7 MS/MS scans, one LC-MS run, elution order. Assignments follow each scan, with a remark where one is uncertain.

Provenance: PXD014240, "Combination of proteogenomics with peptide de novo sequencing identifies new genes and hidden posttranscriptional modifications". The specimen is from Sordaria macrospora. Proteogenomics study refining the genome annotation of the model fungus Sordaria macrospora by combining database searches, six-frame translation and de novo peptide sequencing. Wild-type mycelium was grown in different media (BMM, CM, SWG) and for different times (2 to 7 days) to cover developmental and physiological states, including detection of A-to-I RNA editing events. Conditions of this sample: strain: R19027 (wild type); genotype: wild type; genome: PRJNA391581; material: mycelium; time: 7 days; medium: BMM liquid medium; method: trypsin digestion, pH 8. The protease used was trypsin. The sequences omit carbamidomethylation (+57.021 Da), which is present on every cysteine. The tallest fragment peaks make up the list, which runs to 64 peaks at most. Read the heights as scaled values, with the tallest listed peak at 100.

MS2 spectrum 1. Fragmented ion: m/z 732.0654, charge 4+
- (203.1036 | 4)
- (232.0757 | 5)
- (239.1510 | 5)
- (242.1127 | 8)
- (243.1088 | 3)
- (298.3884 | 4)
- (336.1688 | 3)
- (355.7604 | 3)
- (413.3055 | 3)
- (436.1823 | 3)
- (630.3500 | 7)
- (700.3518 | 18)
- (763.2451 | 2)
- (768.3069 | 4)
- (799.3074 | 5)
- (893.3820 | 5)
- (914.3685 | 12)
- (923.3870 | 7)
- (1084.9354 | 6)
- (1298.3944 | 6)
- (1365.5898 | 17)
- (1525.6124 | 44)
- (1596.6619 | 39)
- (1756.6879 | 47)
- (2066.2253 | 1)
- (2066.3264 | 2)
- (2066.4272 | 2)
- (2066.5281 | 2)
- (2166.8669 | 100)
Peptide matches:
* ASTENQKPAGNACACGTRPADACTCEK	good
Molecular formula: C112H185N39O45S4 | Precursor error: +1.9 ppm | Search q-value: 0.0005 | Protein's organism: Sordaria macrospora
Explained peaks:
- (203.1036 | 4) none
- (232.0757 | 5) internal AC
- (239.1510 | 5) none
- (242.1127 | 8) b3-H2O
- (243.1088 | 3) internal NQ
- (298.3884 | 4) none
- (336.1688 | 3) none
- (355.7604 | 3) none
- (413.3055 | 3) none
- (436.1823 | 3) y3
- (630.3500 | 7) none
- (700.3518 | 18) none
- (763.2451 | 2) none
- (768.3069 | 4) y6
- (799.3074 | 5) none
- (893.3820 | 5) none
- (914.3685 | 12) y16++
- (923.3870 | 7) none
- (1084.9354 | 6) none
- (1298.3944 | 6) none
- (1365.5898 | 17) y12
- (1525.6124 | 44) y13
- (1596.6619 | 39) y14
- (1756.6879 | 47) y15
- (2066.2253 | 1) none
- (2066.3264 | 2) none
- (2066.4272 | 2) none
- (2066.5281 | 2) none
- (2166.8669 | 100) y20

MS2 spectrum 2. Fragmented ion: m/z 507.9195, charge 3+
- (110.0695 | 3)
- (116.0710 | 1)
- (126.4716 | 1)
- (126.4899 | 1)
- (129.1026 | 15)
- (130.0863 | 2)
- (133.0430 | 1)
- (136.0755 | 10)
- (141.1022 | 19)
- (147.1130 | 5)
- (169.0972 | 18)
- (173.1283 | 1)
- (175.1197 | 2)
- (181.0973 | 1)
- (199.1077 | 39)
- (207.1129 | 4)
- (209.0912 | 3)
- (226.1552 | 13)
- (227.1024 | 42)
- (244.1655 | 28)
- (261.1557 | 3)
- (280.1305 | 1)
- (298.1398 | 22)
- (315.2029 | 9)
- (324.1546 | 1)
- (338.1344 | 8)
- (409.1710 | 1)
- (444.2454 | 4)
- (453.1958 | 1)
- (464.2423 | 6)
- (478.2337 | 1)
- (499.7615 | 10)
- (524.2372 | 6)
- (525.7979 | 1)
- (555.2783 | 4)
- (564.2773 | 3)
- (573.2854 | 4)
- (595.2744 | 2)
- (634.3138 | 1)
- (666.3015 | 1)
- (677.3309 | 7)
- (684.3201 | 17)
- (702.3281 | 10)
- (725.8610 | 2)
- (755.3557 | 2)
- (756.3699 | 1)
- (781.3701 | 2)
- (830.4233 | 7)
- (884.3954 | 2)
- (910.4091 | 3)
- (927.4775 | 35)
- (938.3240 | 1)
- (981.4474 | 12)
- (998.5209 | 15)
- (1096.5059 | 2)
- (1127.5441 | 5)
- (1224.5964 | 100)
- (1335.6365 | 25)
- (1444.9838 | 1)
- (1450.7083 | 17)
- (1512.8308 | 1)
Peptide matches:
* APEPEAPKEEEAPK	firm
Molecular formula: C66H104N16O25 | Precursor error: +0.5 ppm | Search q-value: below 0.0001 | Protein's organism: Sordaria macrospora
Explained peaks:
- (110.0695 | 3) none
- (116.0710 | 1) none
- (126.4716 | 1) none
- (126.4899 | 1) none
- (129.1026 | 15) y1-H2O
- (130.0863 | 2) y1-NH3
- (133.0430 | 1) none
- (136.0755 | 10) none
- (141.1022 | 19) a2
- (147.1130 | 5) y1
- (169.0972 | 18) b2
- (173.1283 | 1) none
- (175.1197 | 2) none
- (181.0973 | 1) none
- (199.1077 | 39) internal PE-CO
- (207.1129 | 4) none
- (209.0912 | 3) internal PE-H2O
- (226.1552 | 13) y2-H2O
- (227.1024 | 42) internal PE
- (244.1655 | 28) y2
- (261.1557 | 3) none
- (280.1305 | 1) b3-H2O
- (298.1398 | 22) b3
- (315.2029 | 9) y3
- (324.1546 | 1) internal PEP
- (338.1344 | 8) none
- (409.1710 | 1) none
- (444.2454 | 4) y4
- (453.1958 | 1) internal PEPE
- (464.2423 | 6) y8++
- (478.2337 | 1) none
- (499.7615 | 10) y9++
- (524.2372 | 6) b5
- (525.7979 | 1) none
- (555.2783 | 4) y5-H2O
- (564.2773 | 3) y10++
- (573.2854 | 4) y5
- (595.2744 | 2) b6
- (634.3138 | 1) none
- (666.3015 | 1) none
- (677.3309 | 7) y12++
- (684.3201 | 17) y6-H2O
- (702.3281 | 10) y6
- (725.8610 | 2) y13++
- (755.3557 | 2) none
- (756.3699 | 1) none
- (781.3701 | 2) none
- (830.4233 | 7) y7
- (884.3954 | 2) none
- (910.4091 | 3) none
- (927.4775 | 35) y8
- (938.3240 | 1) none
- (981.4474 | 12) none
- (998.5209 | 15) y9
- (1096.5059 | 2) none
- (1127.5441 | 5) none
- (1224.5964 | 100) none
- (1335.6365 | 25) y12-H2O
- (1444.9838 | 1) none
- (1450.7083 | 17) y13
- (1512.8308 | 1) none

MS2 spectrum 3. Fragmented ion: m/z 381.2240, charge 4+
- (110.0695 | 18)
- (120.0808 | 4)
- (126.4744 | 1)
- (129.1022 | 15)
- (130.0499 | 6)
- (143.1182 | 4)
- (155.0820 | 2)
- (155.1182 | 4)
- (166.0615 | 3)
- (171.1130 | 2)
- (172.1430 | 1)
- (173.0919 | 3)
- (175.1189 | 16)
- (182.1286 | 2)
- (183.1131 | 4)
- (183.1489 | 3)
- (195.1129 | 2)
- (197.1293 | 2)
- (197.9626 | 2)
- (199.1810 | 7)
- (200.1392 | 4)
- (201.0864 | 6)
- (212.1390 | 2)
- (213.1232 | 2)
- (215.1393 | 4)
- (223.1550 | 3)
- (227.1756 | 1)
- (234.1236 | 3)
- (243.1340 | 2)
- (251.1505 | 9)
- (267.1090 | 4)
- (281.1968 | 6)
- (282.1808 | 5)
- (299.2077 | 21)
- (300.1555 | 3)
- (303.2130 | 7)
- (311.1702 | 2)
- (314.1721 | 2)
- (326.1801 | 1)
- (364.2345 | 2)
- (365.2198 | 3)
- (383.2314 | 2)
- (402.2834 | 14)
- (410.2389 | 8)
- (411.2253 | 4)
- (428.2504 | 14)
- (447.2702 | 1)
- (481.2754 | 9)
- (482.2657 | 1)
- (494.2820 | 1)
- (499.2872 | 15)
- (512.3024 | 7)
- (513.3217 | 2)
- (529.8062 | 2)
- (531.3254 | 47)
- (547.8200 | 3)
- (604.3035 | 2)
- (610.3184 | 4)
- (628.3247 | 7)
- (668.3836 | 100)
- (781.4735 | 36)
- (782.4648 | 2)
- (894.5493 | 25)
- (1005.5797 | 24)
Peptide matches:
* KAVEAELLHEVKR	firm
Molecular formula: C67H116N20O20 | Precursor error: -0.4 ppm | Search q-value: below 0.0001 | Protein's organism: Sordaria macrospora
Explained peaks:
- (110.0695 | 18) imm. H
- (120.0808 | 4) none
- (126.4744 | 1) none
- (129.1022 | 15) none
- (130.0499 | 6) none
- (143.1182 | 4) internal AV-CO
- (155.0820 | 2) none
- (155.1182 | 4) none
- (166.0615 | 3) none
- (171.1130 | 2) internal AV
- (172.1430 | 1) a2
- (173.0919 | 3) internal EA-CO
- (175.1189 | 16) y1
- (182.1286 | 2) b2-H2O
- (183.1131 | 4) b2-NH3
- (183.1489 | 3) none
- (195.1129 | 2) none
- (197.1293 | 2) none
- (197.9626 | 2) none
- (199.1810 | 7) internal LL-CO
- (200.1392 | 4) b2
- (201.0864 | 6) internal EA
- (212.1390 | 2) none
- (213.1232 | 2) none
- (215.1393 | 4) internal EL-CO
- (223.1550 | 3) internal LH-CO
- (227.1756 | 1) internal LL
- (234.1236 | 3) none
- (243.1340 | 2) internal EL
- (251.1505 | 9) internal LH
- (267.1090 | 4) internal HE
- (281.1968 | 6) b3-H2O
- (282.1808 | 5) b3-NH3
- (299.2077 | 21) b3
- (300.1555 | 3) internal AVE
- (303.2130 | 7) y2
- (311.1702 | 2) none
- (314.1721 | 2) internal AEL
- (326.1801 | 1) y5-NH3++
- (364.2345 | 2) internal LLH
- (365.2198 | 3) none
- (383.2314 | 2) none
- (402.2834 | 14) y3
- (410.2389 | 8) b4-H2O
- (411.2253 | 4) b4-NH3
- (428.2504 | 14) b4
- (447.2702 | 1) none
- (481.2754 | 9) b5-H2O
- (482.2657 | 1) b5-NH3
- (494.2820 | 1) none
- (499.2872 | 15) b5
- (512.3024 | 7) y8++
- (513.3217 | 2) none
- (529.8062 | 2) none
- (531.3254 | 47) y4
- (547.8200 | 3) y9++
- (604.3035 | 2) none
- (610.3184 | 4) b6-H2O
- (628.3247 | 7) b6
- (668.3836 | 100) y5
- (781.4735 | 36) y6
- (782.4648 | 2) none
- (894.5493 | 25) y7
- (1005.5797 | 24) y8-H2O

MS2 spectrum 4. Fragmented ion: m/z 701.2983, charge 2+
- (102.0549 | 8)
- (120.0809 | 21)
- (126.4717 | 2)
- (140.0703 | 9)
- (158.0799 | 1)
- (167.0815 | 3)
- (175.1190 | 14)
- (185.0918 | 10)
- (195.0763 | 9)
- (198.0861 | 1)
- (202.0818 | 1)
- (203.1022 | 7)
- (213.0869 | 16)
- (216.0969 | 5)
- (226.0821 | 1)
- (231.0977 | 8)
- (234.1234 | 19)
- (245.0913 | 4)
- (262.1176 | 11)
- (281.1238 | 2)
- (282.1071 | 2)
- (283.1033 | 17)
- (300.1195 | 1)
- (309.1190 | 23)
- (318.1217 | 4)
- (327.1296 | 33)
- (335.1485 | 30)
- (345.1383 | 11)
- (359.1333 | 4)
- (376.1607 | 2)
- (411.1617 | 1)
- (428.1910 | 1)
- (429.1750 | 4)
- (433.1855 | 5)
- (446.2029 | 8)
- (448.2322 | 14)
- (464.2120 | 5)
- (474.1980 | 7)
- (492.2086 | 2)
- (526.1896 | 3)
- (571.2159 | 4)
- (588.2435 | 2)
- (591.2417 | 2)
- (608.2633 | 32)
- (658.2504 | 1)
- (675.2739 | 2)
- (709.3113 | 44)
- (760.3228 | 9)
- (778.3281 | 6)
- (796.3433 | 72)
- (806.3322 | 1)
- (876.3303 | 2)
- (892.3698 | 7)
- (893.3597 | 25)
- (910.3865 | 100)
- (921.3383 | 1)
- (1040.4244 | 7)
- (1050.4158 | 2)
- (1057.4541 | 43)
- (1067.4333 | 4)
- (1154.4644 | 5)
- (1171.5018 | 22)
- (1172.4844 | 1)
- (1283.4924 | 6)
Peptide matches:
* ETNFNSTCICR	firm
Molecular formula: C55H88N18O21S2 | Precursor error: +0.5 ppm | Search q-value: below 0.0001 | Protein's organism: Sordaria macrospora
Explained peaks:
- (102.0549 | 8) a1
- (120.0809 | 21) imm. F
- (126.4717 | 2) none
- (140.0703 | 9) none
- (158.0799 | 1) none
- (167.0815 | 3) none
- (175.1190 | 14) y1
- (185.0918 | 10) none
- (195.0763 | 9) none
- (198.0861 | 1) internal TN-H2O
- (202.0818 | 1) internal NS
- (203.1022 | 7) a2
- (213.0869 | 16) b2-H2O
- (216.0969 | 5) internal TN
- (226.0821 | 1) none
- (231.0977 | 8) b2
- (234.1234 | 19) internal NF-CO
- (245.0913 | 4) none
- (262.1176 | 11) internal NF
- (281.1238 | 2) none
- (282.1071 | 2) none
- (283.1033 | 17) none
- (300.1195 | 1) none
- (309.1190 | 23) none
- (318.1217 | 4) y2-NH3
- (327.1296 | 33) b3-H2O
- (335.1485 | 30) y2
- (345.1383 | 11) b3
- (359.1333 | 4) none
- (376.1607 | 2) internal NFN
- (411.1617 | 1) none
- (428.1910 | 1) none
- (429.1750 | 4) none
- (433.1855 | 5) none
- (446.2029 | 8) none
- (448.2322 | 14) y3
- (464.2120 | 5) a4
- (474.1980 | 7) b4-H2O
- (492.2086 | 2) b4
- (526.1896 | 3) none
- (571.2159 | 4) none
- (588.2435 | 2) b5-H2O
- (591.2417 | 2) y4-NH3
- (608.2633 | 32) y4
- (658.2504 | 1) none
- (675.2739 | 2) b6-H2O
- (709.3113 | 44) y5
- (760.3228 | 9) none
- (778.3281 | 6) y6-H2O
- (796.3433 | 72) y6
- (806.3322 | 1) none
- (876.3303 | 2) none
- (892.3698 | 7) y7-H2O
- (893.3597 | 25) y7-NH3
- (910.3865 | 100) y7
- (921.3383 | 1) none
- (1040.4244 | 7) y8-NH3
- (1050.4158 | 2) b9-NH3
- (1057.4541 | 43) y8
- (1067.4333 | 4) none
- (1154.4644 | 5) y9-NH3
- (1171.5018 | 22) y9
- (1172.4844 | 1) none
- (1283.4924 | 6) none

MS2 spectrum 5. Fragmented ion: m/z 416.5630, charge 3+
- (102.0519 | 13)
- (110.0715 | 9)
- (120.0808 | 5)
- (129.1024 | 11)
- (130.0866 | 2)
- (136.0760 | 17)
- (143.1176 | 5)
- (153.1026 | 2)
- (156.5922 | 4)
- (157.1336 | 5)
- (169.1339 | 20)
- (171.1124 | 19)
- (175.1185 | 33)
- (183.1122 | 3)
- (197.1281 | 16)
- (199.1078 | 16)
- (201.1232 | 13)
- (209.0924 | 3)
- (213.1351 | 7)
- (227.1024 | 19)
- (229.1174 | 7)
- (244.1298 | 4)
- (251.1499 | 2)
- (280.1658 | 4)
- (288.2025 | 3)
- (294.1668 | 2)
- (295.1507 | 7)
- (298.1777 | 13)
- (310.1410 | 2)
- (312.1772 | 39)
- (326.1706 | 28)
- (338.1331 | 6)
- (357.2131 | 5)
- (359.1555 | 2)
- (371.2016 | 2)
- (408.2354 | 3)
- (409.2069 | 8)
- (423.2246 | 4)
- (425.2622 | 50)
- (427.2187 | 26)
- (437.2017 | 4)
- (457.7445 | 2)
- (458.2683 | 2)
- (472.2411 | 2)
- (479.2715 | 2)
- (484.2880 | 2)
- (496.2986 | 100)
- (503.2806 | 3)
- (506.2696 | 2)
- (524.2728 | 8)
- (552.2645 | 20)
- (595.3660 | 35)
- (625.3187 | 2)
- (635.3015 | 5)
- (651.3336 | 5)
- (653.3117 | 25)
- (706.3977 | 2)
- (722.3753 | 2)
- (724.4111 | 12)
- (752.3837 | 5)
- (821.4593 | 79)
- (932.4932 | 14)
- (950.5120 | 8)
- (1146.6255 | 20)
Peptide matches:
* LPSEAPEIVHR	tentative
* LPSEAPEVIHR	speculative
* LPSEPAEIVHR	speculative
Two adjacent residues could be the other way round.
Explained peaks, taking the likeliest candidate:
- (102.0519 | 13) none
- (110.0715 | 9) imm. H
- (120.0808 | 5) none
- (129.1024 | 11) none
- (130.0866 | 2) none
- (136.0760 | 17) none
- (143.1176 | 5) none
- (153.1026 | 2) none
- (156.5922 | 4) y2++
- (157.1336 | 5) none
- (169.1339 | 20) none
- (171.1124 | 19) none
- (175.1185 | 33) y1
- (183.1122 | 3) none
- (197.1281 | 16) none
- (199.1078 | 16) none
- (201.1232 | 13) none
- (209.0924 | 3) none
- (213.1351 | 7) none
- (227.1024 | 19) none
- (229.1174 | 7) none
- (244.1298 | 4) none
- (251.1499 | 2) none
- (280.1658 | 4) b3-H2O
- (288.2025 | 3) none
- (294.1668 | 2) y2-H2O
- (295.1507 | 7) y2-NH3
- (298.1777 | 13) b3
- (310.1410 | 2) none
- (312.1772 | 39) y2
- (326.1706 | 28) none
- (338.1331 | 6) none
- (357.2131 | 5) none
- (359.1555 | 2) none
- (371.2016 | 2) none
- (408.2354 | 3) none
- (409.2069 | 8) b4-H2O
- (423.2246 | 4) none
- (425.2622 | 50) none
- (427.2187 | 26) b4
- (437.2017 | 4) none
- (457.7445 | 2) none
- (458.2683 | 2) none
- (472.2411 | 2) none
- (479.2715 | 2) none
- (484.2880 | 2) none
- (496.2986 | 100) none
- (503.2806 | 3) none
- (506.2696 | 2) none
- (524.2728 | 8) none
- (552.2645 | 20) none
- (595.3660 | 35) none
- (625.3187 | 2) none
- (635.3015 | 5) none
- (651.3336 | 5) none
- (653.3117 | 25) none
- (706.3977 | 2) none
- (722.3753 | 2) none
- (724.4111 | 12) none
- (752.3837 | 5) none
- (821.4593 | 79) y7
- (932.4932 | 14) y8-H2O
- (950.5120 | 8) y8
- (1146.6255 | 20) none

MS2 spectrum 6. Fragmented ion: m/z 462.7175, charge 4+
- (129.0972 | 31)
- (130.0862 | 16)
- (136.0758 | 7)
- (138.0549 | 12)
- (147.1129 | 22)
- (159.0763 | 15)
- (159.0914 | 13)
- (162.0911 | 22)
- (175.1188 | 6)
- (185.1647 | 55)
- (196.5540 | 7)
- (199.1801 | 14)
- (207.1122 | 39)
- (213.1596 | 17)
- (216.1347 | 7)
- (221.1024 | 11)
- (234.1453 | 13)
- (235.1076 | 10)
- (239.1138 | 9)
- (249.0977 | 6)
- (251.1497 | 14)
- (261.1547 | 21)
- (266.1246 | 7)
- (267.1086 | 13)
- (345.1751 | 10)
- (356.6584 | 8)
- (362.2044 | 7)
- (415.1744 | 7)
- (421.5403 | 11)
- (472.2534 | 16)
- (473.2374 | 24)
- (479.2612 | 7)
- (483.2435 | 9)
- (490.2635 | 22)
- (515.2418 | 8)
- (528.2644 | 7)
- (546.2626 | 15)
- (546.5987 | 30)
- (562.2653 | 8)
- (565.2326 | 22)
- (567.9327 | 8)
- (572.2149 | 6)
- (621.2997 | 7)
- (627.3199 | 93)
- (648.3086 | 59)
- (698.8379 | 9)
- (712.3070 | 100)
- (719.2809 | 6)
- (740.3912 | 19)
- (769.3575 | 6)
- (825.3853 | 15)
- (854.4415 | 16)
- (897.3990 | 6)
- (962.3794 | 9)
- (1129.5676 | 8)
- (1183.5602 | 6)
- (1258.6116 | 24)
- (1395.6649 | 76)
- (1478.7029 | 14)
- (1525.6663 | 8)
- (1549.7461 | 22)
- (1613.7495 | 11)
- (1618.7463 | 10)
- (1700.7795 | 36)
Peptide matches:
* FSAM[+15.9949]HEFQNLHQQSK	firm
Molecular formula: C80H118N24O25S | Precursor error: -0.6 ppm | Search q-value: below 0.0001 | Protein's organism: Sordaria macrospora
Explained peaks:
- (129.0972 | 31) none
- (130.0862 | 16) y1-NH3
- (136.0758 | 7) none
- (138.0549 | 12) none
- (147.1129 | 22) y1
- (159.0763 | 15) internal SA
- (159.0914 | 13) none
- (162.0911 | 22) none
- (175.1188 | 6) none
- (185.1647 | 55) none
- (196.5540 | 7) none
- (199.1801 | 14) none
- (207.1122 | 39) a2
- (213.1596 | 17) none
- (216.1347 | 7) y2-H2O
- (221.1024 | 11) none
- (234.1453 | 13) y2
- (235.1076 | 10) b2
- (239.1138 | 9) internal HE-CO
- (249.0977 | 6) internal HE-H2O
- (251.1497 | 14) internal LH
- (261.1547 | 21) none
- (266.1246 | 7) internal HQ
- (267.1086 | 13) internal HE
- (345.1751 | 10) y3-NH3
- (356.6584 | 8) none
- (362.2044 | 7) y3
- (415.1744 | 7) none
- (421.5403 | 11) none
- (472.2534 | 16) y4-H2O
- (473.2374 | 24) y4-NH3
- (479.2612 | 7) none
- (483.2435 | 9) y8-NH3++
- (490.2635 | 22) y4
- (515.2418 | 8) none
- (528.2644 | 7) none
- (546.2626 | 15) none
- (546.5987 | 30) none
- (562.2653 | 8) none
- (565.2326 | 22) none
- (567.9327 | 8) none
- (572.2149 | 6) none
- (621.2997 | 7) y10-NH3++
- (627.3199 | 93) y5
- (648.3086 | 59) none
- (698.8379 | 9) none
- (712.3070 | 100) none
- (719.2809 | 6) b6
- (740.3912 | 19) y6
- (769.3575 | 6) none
- (825.3853 | 15) none
- (854.4415 | 16) y7
- (897.3990 | 6) none
- (962.3794 | 9) none
- (1129.5676 | 8) y9
- (1183.5602 | 6) none
- (1258.6116 | 24) y10
- (1395.6649 | 76) y11
- (1478.7029 | 14) y12-CH4SO
- (1525.6663 | 8) y12-NH3
- (1549.7461 | 22) y13-CH4SO
- (1613.7495 | 11) y13
- (1618.7463 | 10) none
- (1700.7795 | 36) y14

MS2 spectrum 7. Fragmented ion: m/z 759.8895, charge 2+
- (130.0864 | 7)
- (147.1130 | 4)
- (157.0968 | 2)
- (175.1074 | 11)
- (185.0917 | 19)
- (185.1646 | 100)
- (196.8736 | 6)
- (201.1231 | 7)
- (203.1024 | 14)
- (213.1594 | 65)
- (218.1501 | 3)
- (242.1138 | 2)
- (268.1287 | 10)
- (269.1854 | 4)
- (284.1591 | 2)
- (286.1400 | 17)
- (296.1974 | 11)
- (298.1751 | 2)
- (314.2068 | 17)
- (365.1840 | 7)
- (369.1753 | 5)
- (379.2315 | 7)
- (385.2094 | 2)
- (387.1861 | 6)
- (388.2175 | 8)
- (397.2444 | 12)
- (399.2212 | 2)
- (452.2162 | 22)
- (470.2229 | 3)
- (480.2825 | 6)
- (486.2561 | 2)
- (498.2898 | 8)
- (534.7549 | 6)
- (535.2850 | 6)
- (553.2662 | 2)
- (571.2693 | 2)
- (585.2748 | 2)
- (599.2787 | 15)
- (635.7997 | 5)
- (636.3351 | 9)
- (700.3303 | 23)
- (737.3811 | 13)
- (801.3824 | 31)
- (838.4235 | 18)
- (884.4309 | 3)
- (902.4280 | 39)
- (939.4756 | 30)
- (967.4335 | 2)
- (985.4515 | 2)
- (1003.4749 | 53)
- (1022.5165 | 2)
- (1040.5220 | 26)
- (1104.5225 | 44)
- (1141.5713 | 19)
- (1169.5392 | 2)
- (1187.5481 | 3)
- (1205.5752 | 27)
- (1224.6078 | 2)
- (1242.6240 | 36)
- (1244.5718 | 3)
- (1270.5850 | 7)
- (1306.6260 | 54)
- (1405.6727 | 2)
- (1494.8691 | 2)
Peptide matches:
* IVTTTTTTTFSM[+15.9949]AK	firm
Molecular formula: C65H111N15O24S | Precursor error: -0.2 ppm | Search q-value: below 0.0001
Explained peaks:
- (130.0864 | 7) y1-NH3
- (147.1130 | 4) y1
- (157.0968 | 2) none
- (175.1074 | 11) internal TT-CO
- (185.0917 | 19) internal TT-H2O
- (185.1646 | 100) a2
- (196.8736 | 6) none
- (201.1231 | 7) y2-NH3
- (203.1024 | 14) internal TT
- (213.1594 | 65) b2
- (218.1501 | 3) y2
- (242.1138 | 2) none
- (268.1287 | 10) none
- (269.1854 | 4) none
- (284.1591 | 2) none
- (286.1400 | 17) none
- (296.1974 | 11) b3-H2O
- (298.1751 | 2) none
- (314.2068 | 17) b3
- (365.1840 | 7) y3
- (369.1753 | 5) none
- (379.2315 | 7) none
- (385.2094 | 2) none
- (387.1861 | 6) none
- (388.2175 | 8) y4-CH4SO
- (397.2444 | 12) b4-H2O
- (399.2212 | 2) none
- (452.2162 | 22) y4
- (470.2229 | 3) none
- (480.2825 | 6) none
- (486.2561 | 2) none
- (498.2898 | 8) b5-H2O
- (534.7549 | 6) none
- (535.2850 | 6) y5-CH4SO
- (553.2662 | 2) none
- (571.2693 | 2) none
- (585.2748 | 2) none
- (599.2787 | 15) y5
- (635.7997 | 5) none
- (636.3351 | 9) y6-CH4SO
- (700.3303 | 23) y6
- (737.3811 | 13) y7-CH4SO
- (801.3824 | 31) y7
- (838.4235 | 18) y8-CH4SO
- (884.4309 | 3) y8-H2O
- (902.4280 | 39) y8
- (939.4756 | 30) y9-CH4SO
- (967.4335 | 2) none
- (985.4515 | 2) y9-H2O
- (1003.4749 | 53) y9
- (1022.5165 | 2) none
- (1040.5220 | 26) y10-CH4SO
- (1104.5225 | 44) y10
- (1141.5713 | 19) y11-CH4SO
- (1169.5392 | 2) none
- (1187.5481 | 3) y11-H2O
- (1205.5752 | 27) y11
- (1224.6078 | 2) none
- (1242.6240 | 36) y12-CH4SO
- (1244.5718 | 3) none
- (1270.5850 | 7) none
- (1306.6260 | 54) y12
- (1405.6727 | 2) y13
- (1494.8691 | 2) none